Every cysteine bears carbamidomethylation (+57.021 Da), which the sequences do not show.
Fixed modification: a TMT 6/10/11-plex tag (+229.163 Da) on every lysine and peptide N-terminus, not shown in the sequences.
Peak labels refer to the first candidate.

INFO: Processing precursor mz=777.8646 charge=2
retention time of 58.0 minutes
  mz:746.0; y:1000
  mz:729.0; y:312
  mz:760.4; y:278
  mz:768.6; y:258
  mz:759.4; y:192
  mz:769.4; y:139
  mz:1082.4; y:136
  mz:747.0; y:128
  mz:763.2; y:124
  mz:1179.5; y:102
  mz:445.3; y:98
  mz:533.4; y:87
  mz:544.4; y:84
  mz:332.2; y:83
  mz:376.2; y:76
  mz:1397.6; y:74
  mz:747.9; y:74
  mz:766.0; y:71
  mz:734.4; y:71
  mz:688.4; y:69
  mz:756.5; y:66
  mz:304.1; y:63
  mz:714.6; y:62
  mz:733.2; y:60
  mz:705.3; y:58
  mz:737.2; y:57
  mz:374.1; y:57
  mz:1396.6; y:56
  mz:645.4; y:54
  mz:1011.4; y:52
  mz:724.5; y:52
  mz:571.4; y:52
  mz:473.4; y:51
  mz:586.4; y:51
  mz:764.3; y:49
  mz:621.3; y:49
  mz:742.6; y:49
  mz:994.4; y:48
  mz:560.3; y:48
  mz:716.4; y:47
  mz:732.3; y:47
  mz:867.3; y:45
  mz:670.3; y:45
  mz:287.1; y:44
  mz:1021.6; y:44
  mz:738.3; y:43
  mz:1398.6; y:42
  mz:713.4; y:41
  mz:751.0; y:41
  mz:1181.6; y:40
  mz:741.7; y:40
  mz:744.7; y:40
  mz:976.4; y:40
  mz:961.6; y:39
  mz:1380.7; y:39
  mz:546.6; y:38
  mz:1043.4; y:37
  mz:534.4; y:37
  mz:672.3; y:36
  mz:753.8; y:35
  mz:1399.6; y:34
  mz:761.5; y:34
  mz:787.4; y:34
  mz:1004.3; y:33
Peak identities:
- y2, 304.1
- a3, 445.3
- b3, 473.4
- b4, 544.4
- b6-H2O, 670.3
- b6, 688.4
- a7, 759.4
- b7, 787.4
- y7, 867.3
- y9-NH3, 994.4
- y9, 1011.4
- y10, 1082.4
- y11, 1181.6
- b12, 1380.7
Leading candidate: GSVAGSVGCCSER (very high, 99%)
Calculated mass: 1553.7129 Da | Explained intensity: 18% | Cleavages seen: 7 of 12

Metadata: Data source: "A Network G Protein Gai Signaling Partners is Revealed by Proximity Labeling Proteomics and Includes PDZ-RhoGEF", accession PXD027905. Species sampled: Homo sapiens. The digestion used trypsin. Spectra were acquired by CID fragmentation; the instrument was Orbitrap Fusion. The fragment scans are low resolution (about ±0.5 m/z).